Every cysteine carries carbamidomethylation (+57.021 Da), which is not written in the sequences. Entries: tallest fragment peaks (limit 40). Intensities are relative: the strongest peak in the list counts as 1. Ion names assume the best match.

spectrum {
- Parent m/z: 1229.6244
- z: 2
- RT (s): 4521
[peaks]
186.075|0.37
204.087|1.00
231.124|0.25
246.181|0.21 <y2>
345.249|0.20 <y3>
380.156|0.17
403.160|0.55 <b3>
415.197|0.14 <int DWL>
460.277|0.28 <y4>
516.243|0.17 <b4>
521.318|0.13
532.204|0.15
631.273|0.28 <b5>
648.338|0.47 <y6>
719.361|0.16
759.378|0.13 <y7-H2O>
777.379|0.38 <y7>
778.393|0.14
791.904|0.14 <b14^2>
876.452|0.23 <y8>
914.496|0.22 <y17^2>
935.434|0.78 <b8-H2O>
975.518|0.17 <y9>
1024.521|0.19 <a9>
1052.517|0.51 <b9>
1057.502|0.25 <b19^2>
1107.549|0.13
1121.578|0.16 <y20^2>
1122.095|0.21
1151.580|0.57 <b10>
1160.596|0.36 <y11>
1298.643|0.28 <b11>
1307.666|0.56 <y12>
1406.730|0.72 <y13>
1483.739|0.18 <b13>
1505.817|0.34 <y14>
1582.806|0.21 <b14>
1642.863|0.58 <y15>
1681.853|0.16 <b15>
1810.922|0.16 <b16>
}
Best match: TDWLDGKHVVFGQVVEGMDVVK
Confidence: 99%
Mods: none | Calculated mass: 2457.2362 Da | Explained intensity: 78% | Backbone bonds with an ion: 16 of 21 | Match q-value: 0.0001 | Residues the ladder does not order: T1-D2, G6-K7, G12-Q13, G17-M18, V21-K22

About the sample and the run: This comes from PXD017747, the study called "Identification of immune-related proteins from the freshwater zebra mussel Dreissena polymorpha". The sample originates from Dreissena polymorpha. The proteins were cleaved with trypsin. Recorded on Q Exactive HF.